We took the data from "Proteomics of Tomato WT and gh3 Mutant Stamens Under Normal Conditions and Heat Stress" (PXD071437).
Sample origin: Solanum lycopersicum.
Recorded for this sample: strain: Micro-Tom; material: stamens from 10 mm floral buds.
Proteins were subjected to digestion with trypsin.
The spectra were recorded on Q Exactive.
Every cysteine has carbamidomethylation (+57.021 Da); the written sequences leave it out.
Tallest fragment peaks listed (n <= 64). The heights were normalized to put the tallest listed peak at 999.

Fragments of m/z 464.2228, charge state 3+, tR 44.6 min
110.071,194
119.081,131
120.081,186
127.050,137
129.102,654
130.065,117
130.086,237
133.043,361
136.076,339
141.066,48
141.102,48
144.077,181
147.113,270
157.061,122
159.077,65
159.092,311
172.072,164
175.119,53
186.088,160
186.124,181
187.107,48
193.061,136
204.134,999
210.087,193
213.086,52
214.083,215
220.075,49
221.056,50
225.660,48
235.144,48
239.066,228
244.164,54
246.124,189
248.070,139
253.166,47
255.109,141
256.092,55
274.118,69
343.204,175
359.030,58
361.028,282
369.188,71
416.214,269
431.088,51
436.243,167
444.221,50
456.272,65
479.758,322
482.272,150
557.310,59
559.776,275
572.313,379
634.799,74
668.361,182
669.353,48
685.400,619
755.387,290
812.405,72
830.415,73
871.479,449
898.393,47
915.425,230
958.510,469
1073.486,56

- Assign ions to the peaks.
  147.113 = y1 | 204.134 = y2 | 416.214 = y4 | 572.313 = y5 | 685.400 = y6 | 343.204 = y6^2 | 871.479 = y7 | 436.243 = y7^2 | 958.510 = y8 | 479.758 = y8^2 | 559.776 = y9^2 | 172.072 = b2 | 129.102 = y1-H2O | 130.086 = y1-NH3 | 186.124 = y2-H2O | 187.107 = y2-NH3 | 255.109 = b3-H2O | 256.092 = b3-NH3 | 144.077 = a2 | 141.066 = int GT-H2O | 159.077 = int GT | 213.086 = int PD | 220.075 = int CS-CO | 246.124 = int SW-CO | 248.070 = int CS | 274.118 = int SW | 369.188 = int RPD | 456.272 = int WLR | 482.272 = int LRPD | 133.043 = Imm-C(cam) | 159.092 = Imm-W

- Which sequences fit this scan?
  NGTCSWLRPDGK, probability 0.99

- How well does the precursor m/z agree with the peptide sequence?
  Referenced to the computed m/z of 464.2226, the error is +0.5 ppm.

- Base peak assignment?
  At m/z 204.134: y2, corresponding to the last 2 residues (GK), charge 1+.

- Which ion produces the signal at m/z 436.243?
  At m/z 436.243: y7^2, corresponding to the last 7 residues (WLRPDGK), charge 2+.

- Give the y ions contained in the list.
  y1, y2, y4, y5, y6, y7, y8 and y9.